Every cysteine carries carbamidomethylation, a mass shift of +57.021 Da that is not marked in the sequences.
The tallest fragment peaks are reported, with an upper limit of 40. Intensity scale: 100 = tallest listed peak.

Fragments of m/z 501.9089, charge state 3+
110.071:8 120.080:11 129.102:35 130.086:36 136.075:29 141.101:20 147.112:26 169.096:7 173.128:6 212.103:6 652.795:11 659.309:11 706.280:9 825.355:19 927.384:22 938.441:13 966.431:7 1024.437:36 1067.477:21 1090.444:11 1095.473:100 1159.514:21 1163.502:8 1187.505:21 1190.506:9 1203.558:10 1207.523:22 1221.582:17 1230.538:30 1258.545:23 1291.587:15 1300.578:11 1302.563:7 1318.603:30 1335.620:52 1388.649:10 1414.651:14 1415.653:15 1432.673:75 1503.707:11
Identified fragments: none made
Peptide matches: unassigned
Precursor neutral mass: 1502.705 Da

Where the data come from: Digestion protease: trypsin. The mass spectrometer was Q Exactive. Fragment m/z values are singly charged equivalents where a charge could be assigned, and as recorded otherwise.